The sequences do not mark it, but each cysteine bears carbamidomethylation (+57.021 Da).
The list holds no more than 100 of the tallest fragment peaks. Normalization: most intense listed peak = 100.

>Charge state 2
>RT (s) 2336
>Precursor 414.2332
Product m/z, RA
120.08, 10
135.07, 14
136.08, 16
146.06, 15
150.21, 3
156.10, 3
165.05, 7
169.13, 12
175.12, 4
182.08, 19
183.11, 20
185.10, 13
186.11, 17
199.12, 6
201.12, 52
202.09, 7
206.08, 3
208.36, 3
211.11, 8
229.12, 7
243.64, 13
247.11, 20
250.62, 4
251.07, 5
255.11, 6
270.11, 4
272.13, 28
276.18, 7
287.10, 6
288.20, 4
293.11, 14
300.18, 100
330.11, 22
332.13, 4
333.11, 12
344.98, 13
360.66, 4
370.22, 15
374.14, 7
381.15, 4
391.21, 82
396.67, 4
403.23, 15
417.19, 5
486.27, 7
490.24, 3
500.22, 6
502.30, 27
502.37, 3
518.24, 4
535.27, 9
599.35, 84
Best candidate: DLPVDLR 95%
Calculated monoisotopic mass: 826.4549 Da
Mass error: -3.6 ppm
Matched intensity: 38%
Bond coverage: 5 of 6
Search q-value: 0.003
Taxon: Pisum sativum
Order not shown by the fragments: D1-L2
Identified fragments: y5^2 300.18; y5 599.35; a2 201.12; y4 502.30; y3 403.23; b2-H2O 211.11; b2 229.12; y2 288.20; y1 175.12

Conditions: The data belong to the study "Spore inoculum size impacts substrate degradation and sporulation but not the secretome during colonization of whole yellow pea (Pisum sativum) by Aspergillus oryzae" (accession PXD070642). Species in the dataset: Lathyrus oleraceus and Aspergillus oryzae RIB40. The digesting enzyme was trypsin. Mass spectrometer: Orbitrap Exploris 480.